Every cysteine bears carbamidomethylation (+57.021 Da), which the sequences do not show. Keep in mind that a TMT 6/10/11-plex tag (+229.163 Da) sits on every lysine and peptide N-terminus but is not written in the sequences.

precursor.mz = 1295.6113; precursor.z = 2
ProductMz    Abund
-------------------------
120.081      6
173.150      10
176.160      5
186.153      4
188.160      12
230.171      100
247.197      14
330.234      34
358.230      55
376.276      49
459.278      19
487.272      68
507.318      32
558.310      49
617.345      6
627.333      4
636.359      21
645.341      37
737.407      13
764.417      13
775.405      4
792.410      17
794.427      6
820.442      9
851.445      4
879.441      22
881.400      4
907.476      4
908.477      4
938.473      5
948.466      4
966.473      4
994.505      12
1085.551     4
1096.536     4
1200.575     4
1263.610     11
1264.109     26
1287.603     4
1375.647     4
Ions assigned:
y1 +K	376.276
y2 +M	507.318
y3 +E	636.359
y4 +T	737.407
b1 +Q	358.230
b2 +E	487.272
b3 +A	558.310
b4 +S	645.341
b5 +F	792.410
b6 +S	879.441
b7 +S	966.473
b9 +FS	1200.575
b10 +S	1287.603
y5-CH4SO	820.442
y6-CH4SO	907.476
y7-CH4SO	994.505
b4-H2O	627.333
b7-H2O	948.466
a1	330.234
a2	459.278
a4	617.345
a5	764.417
a6	851.445
a7	938.473
parent-CH4SO++	1263.610
Imm-F	120.081
whole tag	230.171
y6-CH4SO isotope	908.477
parent-CH4SO++ isotope	1264.109
Putative peptide: QEASFSSFSSSSASSM(+15.99)TEMK
Match confidence: high, 99%
Modified residues: oxidation on M16
Explained intensity: 90%
Bonds covered: 13 of 19
Taxon: Mus musculus

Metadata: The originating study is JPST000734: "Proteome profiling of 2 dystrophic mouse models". In terms of species, the sample is from Mus musculus. The sample: strain: C57BL/6 background; material: tibialis anterior muscle; health: mixed: healthy and Duchenne muscular dystrophy models; time: 16 weeks of age; multiplexed genotypes: wild type, mdx, mdx52 (3 mice each); fraction: IEF fraction 48. The digesting enzyme was trypsin. The spectra come from Q Exactive, and fragmentation was by HCD.